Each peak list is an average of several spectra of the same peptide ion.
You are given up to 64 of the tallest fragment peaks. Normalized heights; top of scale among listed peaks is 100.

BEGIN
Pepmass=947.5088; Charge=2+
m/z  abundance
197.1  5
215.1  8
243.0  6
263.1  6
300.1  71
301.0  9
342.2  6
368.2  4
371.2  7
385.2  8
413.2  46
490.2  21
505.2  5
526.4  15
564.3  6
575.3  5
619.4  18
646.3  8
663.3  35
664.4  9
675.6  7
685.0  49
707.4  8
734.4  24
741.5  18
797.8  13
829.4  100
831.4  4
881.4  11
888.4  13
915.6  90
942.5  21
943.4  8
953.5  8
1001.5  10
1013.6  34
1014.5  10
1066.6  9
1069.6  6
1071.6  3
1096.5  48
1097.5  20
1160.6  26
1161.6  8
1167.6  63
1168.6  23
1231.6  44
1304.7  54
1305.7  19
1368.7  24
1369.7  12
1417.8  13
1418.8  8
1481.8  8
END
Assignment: AVEILHAM[Oxidation]AIPIELSDR
Match probability: 0.99
Modifications: oxidation on M8
Formula: C83H140N22O26S
Matched intensity: 57%
Cleavages seen: 10 of 16
Order not fixed by the main ion series: A1-E3, P11-I12, L14-R17
Peak labels: 490.2 y4, 619.4 y5, 829.4 y7, 942.5 y8, 1013.6 y9, 1160.6 y10, 1231.6 y11, 1368.7 y12, 685.0 y12^2, 1481.8 y13, 741.5 y13^2, 797.8 y14^2, 300.1 b3, 413.2 b4, 526.4 b5, 663.3 b6, 734.4 b7, 881.4 b8, 646.3 b6-NH3, 385.2 a4, 664.4 b6 13C, 943.4 y8 13C, 1014.5 y9 13C, 1161.6 y10 13C, 1369.7 y12 13C

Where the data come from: organism=Zea mays. Fragmented by HCD. Fragment masses are of low resolution, good to about 0.5 m/z.